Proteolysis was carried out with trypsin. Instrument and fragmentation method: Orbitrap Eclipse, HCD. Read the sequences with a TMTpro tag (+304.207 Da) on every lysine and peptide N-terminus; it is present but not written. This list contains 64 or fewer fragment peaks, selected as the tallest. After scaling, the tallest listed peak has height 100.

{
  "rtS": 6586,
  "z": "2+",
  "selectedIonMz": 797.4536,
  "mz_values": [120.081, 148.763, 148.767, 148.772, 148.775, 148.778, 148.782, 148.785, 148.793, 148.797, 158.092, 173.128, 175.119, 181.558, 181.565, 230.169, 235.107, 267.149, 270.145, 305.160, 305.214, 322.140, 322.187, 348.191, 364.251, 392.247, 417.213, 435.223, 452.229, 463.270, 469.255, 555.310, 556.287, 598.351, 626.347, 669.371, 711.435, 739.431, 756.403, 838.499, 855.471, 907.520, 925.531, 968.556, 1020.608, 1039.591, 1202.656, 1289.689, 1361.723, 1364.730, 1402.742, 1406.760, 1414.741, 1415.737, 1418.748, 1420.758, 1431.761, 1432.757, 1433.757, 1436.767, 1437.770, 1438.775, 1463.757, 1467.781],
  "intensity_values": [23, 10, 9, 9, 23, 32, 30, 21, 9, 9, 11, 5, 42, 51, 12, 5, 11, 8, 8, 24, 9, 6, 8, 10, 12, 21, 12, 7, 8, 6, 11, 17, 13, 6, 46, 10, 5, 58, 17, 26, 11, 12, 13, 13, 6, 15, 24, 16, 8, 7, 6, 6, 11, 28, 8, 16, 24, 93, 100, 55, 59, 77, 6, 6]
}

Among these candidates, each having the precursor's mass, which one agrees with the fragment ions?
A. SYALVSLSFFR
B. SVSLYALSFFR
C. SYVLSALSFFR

A

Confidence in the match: 99%
Fragment matches:
y1: 175.12
y2: 322.19
y3: 469.26
y4: 556.29
y5: 669.37
y6: 756.40
y7: 855.47
y8: 968.56
y9: 1039.59
y10: 1202.66
b1: 392.25
b2: 555.31
b3: 626.35
b4: 739.43
b5: 838.50
b6: 925.53
y1-NH3: 158.09
y2-NH3: 305.16
y3-NH3: 452.23
b6-H2O: 907.52
b7-H2O: 1020.61
a1: 364.25
a3: 598.35
a4: 711.44
YAL internal: 348.19
SLSF internal: 435.22
immonium F: 120.08
whole tag: 305.21